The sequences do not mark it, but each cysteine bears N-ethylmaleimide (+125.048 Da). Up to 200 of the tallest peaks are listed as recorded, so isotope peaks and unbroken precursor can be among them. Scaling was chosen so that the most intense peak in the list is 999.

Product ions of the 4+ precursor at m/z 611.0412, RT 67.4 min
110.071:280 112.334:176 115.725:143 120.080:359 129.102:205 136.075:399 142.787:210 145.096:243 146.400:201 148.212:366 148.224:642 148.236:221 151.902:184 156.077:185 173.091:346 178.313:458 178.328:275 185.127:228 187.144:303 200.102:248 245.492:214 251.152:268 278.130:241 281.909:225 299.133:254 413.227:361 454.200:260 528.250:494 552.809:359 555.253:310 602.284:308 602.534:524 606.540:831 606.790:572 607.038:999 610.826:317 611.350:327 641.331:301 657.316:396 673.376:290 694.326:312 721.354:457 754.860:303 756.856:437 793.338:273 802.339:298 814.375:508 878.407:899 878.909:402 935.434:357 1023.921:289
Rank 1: QAGSQTLQDAAHTAEQYLDHTR, probability 90%
Mods: none; Explained intensity: 45%; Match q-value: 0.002; Termini: one end was not made by the enzyme
What each peak is: 110.07 is H immonium, 136.08 is Y immonium, 200.10 is b(2), 413.23 is y(3), 454.20 is b(5)-H2O, 528.25 is y(4), 555.25 is b(6)-H2O, 606.54 is precursor-H2O^4+, 606.79 is precursor-NH3^4+, 607.04 is precursor-NH3^4+ iso1, 641.33 is y(5), 657.32 is y(17)^3+, 721.35 is y(12)^2+, 756.86 is y(13)^2+, 814.38 is y(14)^2+, 878.41 is y(15)^2+, 878.91 is y(15)^2+ iso1

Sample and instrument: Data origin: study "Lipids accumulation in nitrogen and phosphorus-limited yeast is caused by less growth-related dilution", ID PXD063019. Species in the dataset: Yarrowia lipolytica and Rhodotorula toruloides. Conditions of this sample: strain: IFO0880; material: cells; method: label-free data-dependent acquisition, Orbitrap Fusion Lumos. The sample was digested using trypsin. Fragmentation used: HCD.